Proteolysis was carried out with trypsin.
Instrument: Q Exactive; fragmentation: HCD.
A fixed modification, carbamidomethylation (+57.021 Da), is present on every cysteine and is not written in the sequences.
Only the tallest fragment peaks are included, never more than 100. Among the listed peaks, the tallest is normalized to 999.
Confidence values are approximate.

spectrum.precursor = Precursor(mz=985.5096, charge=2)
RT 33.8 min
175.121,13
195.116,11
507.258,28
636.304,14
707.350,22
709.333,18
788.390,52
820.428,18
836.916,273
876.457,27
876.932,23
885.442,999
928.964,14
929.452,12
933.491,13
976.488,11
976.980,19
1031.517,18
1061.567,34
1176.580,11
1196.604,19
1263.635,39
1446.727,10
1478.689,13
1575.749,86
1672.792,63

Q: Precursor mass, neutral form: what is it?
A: Using (m/z − 1.00728) × 2, the mass is 1969.005 Da.

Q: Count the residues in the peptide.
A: 19 residues in total.

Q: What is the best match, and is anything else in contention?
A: LSPPPSQSDQLLAESSSAR [0.99]

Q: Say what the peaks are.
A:
y17^2+	885.442
y16^2+	836.916
y15	1575.749
y16	1672.792
y15^2+	788.390
b12	1263.635
y10	1061.567
y5	507.258
y17-17^2+	876.932
y7	707.350
precursor-17^2+	976.980
y8	820.428
y18^2+	928.964
y6	636.304
y9	933.491
y1	175.121
y14	1478.689
precursor-18^2+	976.488
y11	1176.580
int PP	195.116
b14-17	1446.727

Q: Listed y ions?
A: y1, y5, y6, y7, y8, y9, y10, y11, y14, y15, y16, y17 and y18.

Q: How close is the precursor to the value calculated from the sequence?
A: Calculated m/z: 985.4949; error: +14.9 ppm.

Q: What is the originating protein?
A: Growth/differentiation factor 15 (GDF15, Q99988), residues 159 to 177.